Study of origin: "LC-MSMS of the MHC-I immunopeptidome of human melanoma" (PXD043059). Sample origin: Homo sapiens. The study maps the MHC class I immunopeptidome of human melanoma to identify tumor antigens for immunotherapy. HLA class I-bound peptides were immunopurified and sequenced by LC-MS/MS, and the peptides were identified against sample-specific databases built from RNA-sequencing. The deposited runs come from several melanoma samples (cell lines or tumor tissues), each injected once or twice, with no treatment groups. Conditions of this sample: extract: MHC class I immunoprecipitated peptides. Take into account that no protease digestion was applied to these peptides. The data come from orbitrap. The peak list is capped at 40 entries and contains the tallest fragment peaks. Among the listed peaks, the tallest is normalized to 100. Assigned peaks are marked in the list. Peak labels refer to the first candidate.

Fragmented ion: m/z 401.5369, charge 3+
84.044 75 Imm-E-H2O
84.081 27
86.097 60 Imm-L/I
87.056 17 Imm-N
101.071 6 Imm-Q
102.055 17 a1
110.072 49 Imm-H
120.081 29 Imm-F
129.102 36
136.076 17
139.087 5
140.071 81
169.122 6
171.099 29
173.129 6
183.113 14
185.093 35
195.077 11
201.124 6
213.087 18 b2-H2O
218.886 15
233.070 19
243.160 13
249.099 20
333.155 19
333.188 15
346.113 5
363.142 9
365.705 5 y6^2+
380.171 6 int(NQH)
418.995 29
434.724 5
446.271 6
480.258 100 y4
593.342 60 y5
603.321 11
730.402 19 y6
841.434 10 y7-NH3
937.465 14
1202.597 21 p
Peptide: ETNQHIGTRF
Match confidence: 0.90
Modifications: none | Monoisotopic mass: 1201.5840 Da | Precursor mass error: +4.1 ppm | Intensity explained: 52% | Bond coverage: 3 of 9 | Measured neutral mass: 1201.589 Da | Order not fixed by the main ion series: E1-Q4, G7-F10